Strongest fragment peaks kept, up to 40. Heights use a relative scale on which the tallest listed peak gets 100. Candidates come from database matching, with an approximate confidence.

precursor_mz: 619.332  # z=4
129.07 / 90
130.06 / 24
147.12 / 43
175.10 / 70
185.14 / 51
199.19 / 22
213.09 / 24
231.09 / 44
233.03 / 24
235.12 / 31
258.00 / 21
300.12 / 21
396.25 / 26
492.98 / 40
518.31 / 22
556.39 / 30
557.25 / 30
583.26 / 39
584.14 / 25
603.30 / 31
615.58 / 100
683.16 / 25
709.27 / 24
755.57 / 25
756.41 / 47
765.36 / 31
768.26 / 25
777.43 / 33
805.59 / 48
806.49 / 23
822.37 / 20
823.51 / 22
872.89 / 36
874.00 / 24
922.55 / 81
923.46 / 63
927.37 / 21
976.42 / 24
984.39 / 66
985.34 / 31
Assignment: SSTEILPHVLADVKGPFEEHIR
Certainty: 99%
Modified residues: none
Elemental formula: C111H176N30O34
Calculated mass: 2473.2965 Da
Cleavages seen: 9 of 21
Measured neutral mass: 2473.299 Da
Order not shown by the fragments: S1-I5, V9-K14, P16-F17, H20-I21
Interpreted peaks: a2 at 147.12, y1 at 175.10, y3(2+) at 213.09, b3-H2O at 258.00, y8(2+) at 492.98, b5 at 518.31, y15(3+) at 583.26, y16(3+) at 615.58, y5 at 683.16, y14(2+) at 805.59, y16(2+) at 922.55, y7 at 927.37, y8 at 984.39, y8+i at 985.34

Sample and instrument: Sample species: Xenopus laevis. Sample details: material: egg extract; extract: biotinylated H3.3 N-terminal tail peptide pull-down, streptavidin beads. Digestion of the proteins employed trypsin. Precursors were fragmented using HCD; instrument: Orbitrap Fusion. The fragment scans are low resolution (about ±0.5 m/z).